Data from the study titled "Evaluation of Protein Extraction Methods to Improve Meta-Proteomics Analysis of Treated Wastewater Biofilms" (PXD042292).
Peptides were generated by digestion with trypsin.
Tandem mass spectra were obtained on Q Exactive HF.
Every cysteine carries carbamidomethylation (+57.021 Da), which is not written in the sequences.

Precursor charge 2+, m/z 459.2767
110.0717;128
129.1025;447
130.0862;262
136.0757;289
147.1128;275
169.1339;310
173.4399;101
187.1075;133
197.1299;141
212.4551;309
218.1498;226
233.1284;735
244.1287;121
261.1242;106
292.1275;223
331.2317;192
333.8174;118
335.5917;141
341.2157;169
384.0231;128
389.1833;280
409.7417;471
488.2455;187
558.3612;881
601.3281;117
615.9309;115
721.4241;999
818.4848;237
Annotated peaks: 721.4241 = y7, 558.3612 = y6, 233.1284 = int PY-CO, 409.7417 = y8²⁺, 129.1025 = y1-H2O, 169.1339 = a2, 136.0757 = imm(Y), 389.1833 = int PYGA, 147.1128 = y1, 130.0862 = y1-NH3, 818.4848 = y8, 218.1498 = y2, 292.1275 = int YGA, 331.2317 = y3, 488.2455 = b5, 341.2157 = int GAVL, 197.1299 = b2, 261.1242 = int PY
Candidates, best first:
1. VPYGAVLAK - 99%
Modifications: none | Elemental formula: C44H72N10O11 | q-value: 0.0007 | Source protein: DNA-directed RNA polymerase subunit beta' (rpoC, P0A8T8) | Position in protein: 997-1005 | Taxon: Escherichia coli | Observed mass: 916.539 Da | Order not fixed by the main ion series: G4-A5